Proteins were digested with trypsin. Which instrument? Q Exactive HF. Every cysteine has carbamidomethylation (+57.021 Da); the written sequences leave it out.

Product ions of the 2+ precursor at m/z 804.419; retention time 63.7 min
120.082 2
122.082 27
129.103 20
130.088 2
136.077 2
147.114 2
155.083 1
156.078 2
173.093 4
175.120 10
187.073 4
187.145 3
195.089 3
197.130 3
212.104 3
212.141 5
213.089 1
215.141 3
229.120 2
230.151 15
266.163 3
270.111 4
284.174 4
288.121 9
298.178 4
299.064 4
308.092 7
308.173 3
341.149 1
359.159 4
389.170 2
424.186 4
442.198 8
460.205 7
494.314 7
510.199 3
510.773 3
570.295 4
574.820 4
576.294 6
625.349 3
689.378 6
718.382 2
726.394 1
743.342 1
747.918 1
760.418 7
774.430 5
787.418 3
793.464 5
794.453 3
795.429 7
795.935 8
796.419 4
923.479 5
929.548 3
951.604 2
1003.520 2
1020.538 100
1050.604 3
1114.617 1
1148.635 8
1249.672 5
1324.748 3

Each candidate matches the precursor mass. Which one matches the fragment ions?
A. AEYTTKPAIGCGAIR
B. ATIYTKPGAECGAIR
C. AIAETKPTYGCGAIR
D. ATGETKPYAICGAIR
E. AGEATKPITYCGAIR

D: ATGETKPYAICGAIR.

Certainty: 0.99
Fragment annotation:
m/z 175.120: y1
m/z 576.294: y5
m/z 689.378: y6
m/z 760.418: y7
m/z 923.479: y8
m/z 1020.538: y9
m/z 510.773: y9^2+
m/z 1148.635: y10
m/z 574.820: y10^2+
m/z 1249.672: y11
m/z 625.349: y11^2+
m/z 718.382: y13^2+
m/z 173.093: b2
m/z 359.159: b4
m/z 460.205: b5
m/z 1003.520: y9-NH3
m/z 155.083: b2-H2O
m/z 212.104: b3-H2O
m/z 341.149: b4-H2O
m/z 442.198: b5-H2O
m/z 570.295: b6-H2O
m/z 187.073: int(GE)
m/z 212.141: int(TK-H2O)
m/z 230.151: int(TK)
m/z 270.111: int(TGE-H2O)
m/z 288.121: int(TGE)
m/z 389.170: int(TGET)
m/z 136.077: imm Y
Apparently also in the isolation window: ITTLEEKDIAPLHK [z=2] - y1 147.114, b2 215.141, y2 284.174, y4 494.314, y7 793.464, y9 1050.604, b12 1324.748